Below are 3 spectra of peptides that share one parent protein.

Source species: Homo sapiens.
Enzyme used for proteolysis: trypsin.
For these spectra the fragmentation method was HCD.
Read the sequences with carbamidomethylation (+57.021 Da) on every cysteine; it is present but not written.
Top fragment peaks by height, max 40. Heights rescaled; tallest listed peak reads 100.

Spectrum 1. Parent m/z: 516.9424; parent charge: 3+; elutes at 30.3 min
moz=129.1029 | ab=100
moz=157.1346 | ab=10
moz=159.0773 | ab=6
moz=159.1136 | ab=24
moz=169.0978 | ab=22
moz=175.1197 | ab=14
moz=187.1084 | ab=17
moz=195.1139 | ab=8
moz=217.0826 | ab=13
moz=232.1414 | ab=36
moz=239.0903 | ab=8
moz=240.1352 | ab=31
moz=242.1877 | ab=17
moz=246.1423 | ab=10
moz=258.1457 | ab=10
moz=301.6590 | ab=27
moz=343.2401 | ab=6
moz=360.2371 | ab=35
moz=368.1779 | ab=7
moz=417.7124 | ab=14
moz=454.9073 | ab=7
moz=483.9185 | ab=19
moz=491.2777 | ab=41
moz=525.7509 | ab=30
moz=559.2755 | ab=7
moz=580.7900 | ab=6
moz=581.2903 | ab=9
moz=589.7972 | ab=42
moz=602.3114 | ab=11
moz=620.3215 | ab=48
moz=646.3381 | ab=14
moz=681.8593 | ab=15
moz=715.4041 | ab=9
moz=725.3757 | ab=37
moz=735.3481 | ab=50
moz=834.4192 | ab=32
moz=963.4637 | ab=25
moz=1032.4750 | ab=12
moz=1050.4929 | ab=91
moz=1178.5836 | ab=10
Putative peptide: VSALKSEVDEMKGR
Reliability: 0.99
Assigned peaks:
int(SA) 159.08
a2 159.11
b2-18 169.10
y1 175.12
b2 187.11
int(SE) 217.08
y2 232.14
b3-18 240.14
int(LK) 242.19
y4^2 246.14
b3 258.15
y5-18^2 301.66
y3 360.24
y6^2 368.18
y7^2 417.71
y12^3 454.91
y13^3 483.92
y4 491.28
y9^2 525.75
y10-18^2 580.79
y10-17^2 581.29
y10^2 589.80
y5-18 602.31
y5 620.32
y11^2 646.34
y12^2 681.86
b7 715.40
y13^2 725.38
y6 735.35
y7 834.42
y8 963.46
y9-18 1032.48
y9 1050.49
y10 1178.58

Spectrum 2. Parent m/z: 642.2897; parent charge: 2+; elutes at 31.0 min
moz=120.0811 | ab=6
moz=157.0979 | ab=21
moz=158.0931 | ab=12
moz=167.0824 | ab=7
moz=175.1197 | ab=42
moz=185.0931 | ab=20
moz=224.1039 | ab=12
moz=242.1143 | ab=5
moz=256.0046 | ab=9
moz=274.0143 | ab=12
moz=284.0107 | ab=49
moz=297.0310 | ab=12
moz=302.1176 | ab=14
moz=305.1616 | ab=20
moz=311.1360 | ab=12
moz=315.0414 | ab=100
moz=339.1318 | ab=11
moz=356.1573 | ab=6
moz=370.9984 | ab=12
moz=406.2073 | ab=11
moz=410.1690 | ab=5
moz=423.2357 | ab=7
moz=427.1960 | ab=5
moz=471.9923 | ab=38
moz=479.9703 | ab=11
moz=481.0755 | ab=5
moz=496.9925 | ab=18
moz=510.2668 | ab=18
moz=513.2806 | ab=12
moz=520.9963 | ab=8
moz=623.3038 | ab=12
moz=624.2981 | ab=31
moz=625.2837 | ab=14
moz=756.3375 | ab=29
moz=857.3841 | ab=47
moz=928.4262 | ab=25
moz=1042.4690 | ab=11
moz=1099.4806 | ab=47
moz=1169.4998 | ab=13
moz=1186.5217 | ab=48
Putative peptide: PSGNATDMSTFR
Reliability: 0.99
Assigned peaks:
imm. F 120.08
a2 157.10
y1-17 158.09
b2-18 167.08
y1 175.12
b2 185.09
b3-18 224.10
b3 242.11
y2-17 305.16
b4-17 339.13
b4 356.16
y3-17 406.21
b5-17 410.17
y3 423.24
b5 427.20
y4 510.27
y5-18 623.30
y6 756.34
y7 857.38
y8 928.43
y9 1042.47
y10 1099.48
y11-17 1169.50
y11 1186.52

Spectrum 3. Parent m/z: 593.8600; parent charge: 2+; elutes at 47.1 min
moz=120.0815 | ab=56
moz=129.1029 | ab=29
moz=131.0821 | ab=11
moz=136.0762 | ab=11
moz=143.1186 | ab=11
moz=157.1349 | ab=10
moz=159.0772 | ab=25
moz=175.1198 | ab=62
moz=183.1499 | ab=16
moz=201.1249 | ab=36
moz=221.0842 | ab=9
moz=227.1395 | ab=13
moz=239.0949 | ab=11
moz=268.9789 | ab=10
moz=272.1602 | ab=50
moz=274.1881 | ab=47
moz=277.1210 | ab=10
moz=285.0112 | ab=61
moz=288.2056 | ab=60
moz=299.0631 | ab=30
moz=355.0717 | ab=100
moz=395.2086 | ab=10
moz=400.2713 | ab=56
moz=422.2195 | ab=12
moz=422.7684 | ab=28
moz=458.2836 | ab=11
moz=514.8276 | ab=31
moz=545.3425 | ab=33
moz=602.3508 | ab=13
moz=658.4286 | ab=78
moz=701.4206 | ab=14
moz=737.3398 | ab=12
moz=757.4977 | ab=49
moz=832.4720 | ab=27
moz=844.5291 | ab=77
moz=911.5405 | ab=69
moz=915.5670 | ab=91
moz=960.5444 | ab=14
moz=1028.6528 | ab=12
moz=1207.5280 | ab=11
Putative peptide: SALASVIKELR
Reliability: 0.90
Assigned peaks:
a2 131.08
b2 159.08
y1 175.12
b3 272.16
y2 288.21
y7^2 422.77
y8^2 458.28
y9^2 514.83
y4 545.34
y5 658.43
y6 757.50
y7 844.53
y8 915.57
y9 1028.65

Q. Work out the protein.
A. Intraflagellar transport protein 81 homolog (IFT81, Q8WYA0).

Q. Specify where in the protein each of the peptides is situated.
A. PSGNATDMSTFR (76-87), VSALKSEVDEMKGR (468-481), SALASVIKELR (502-512).

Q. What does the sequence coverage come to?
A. 37 of its 676 residues (5%).